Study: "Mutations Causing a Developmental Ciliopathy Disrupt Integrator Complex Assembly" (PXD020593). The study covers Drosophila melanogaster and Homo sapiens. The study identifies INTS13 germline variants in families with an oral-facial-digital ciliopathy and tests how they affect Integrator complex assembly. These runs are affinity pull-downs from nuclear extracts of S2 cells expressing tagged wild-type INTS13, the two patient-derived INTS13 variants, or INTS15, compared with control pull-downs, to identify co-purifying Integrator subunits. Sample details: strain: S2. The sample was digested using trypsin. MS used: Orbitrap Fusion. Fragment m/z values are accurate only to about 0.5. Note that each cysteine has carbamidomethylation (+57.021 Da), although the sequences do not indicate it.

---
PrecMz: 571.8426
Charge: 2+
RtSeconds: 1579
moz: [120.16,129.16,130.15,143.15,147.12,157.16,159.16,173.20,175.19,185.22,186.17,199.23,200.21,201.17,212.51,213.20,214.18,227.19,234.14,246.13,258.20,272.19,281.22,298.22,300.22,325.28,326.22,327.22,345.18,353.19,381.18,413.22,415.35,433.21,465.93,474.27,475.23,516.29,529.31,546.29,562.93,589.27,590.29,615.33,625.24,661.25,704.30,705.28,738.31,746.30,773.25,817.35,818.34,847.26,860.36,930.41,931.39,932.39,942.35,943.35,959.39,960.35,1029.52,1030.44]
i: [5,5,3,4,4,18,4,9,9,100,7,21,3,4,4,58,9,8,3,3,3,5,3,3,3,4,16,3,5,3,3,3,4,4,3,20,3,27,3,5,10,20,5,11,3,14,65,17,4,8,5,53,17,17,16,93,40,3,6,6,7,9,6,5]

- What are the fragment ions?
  {"157.16": "y1-H2O", "175.19": "y1", "185.22": "a2", "213.20": "b2", "298.22": "a3", "326.22": "b3", "474.27": "y4", "475.23": "y4+i", "562.93": "parent-H2O^2", "589.27": "y5", "590.29": "y5+i", "704.30": "y6", "705.28": "y6+i", "738.31": "b7-H2O", "817.35": "y7", "818.34": "y7+i", "930.41": "y8", "931.39": "y8+i", "1029.52": "y9"}

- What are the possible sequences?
  LVLIDDSIVR 99%

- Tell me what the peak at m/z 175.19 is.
  m/z 175.19 is due to y1, that is, the last residue (R), charge 1+.

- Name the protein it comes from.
  Amidophosphoribosyltransferase (Prat, Q27601, Drosophila melanogaster), residues 426 to 435 (not unique: other genes encoding it, 1).